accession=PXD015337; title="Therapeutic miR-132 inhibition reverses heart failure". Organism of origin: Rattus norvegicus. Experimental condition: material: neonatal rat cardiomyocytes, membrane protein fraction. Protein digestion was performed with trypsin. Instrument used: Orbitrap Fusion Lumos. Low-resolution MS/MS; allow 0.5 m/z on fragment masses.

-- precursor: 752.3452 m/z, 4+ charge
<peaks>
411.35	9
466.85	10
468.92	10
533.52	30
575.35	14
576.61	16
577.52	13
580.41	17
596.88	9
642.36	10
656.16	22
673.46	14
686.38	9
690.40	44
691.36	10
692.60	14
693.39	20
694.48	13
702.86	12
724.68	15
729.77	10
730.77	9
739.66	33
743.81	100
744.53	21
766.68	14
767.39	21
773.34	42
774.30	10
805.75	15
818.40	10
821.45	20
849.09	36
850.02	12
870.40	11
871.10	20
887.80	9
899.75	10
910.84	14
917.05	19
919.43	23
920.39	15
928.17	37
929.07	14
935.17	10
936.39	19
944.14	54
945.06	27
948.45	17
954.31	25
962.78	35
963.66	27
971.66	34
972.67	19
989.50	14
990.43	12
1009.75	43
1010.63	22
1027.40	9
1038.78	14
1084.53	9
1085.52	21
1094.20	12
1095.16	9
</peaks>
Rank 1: RFEFIQDESGTGDKEFMGNQDNNSLK [high]
Mass error: +1.8 ppm; Explained intensity: 38%; Bond coverage: 14 of 25; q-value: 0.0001; Protein: Lactadherin (Mfge8, P70490); Precursor neutral mass: 3005.352 Da; Order not shown by the fragments: R1-F4, G12-E15, G18-N19, N22-K26
Peak identities:
  944.14 b16^2
  690.40 y6
  1009.75 b17^2
  773.34 b20^3
  928.17 y17^2
  849.09 y15^2
  971.66 y18^2
  533.52 b8^2
  693.39 b5
  821.45 b6
  936.39 b7
  580.41 b4
  989.50 y9
  575.35 y5
  870.40 b15^2
  899.75 y16^2
  691.36 y6 isotope
  468.92 b7^2
  818.40 y7
  411.35 b6^2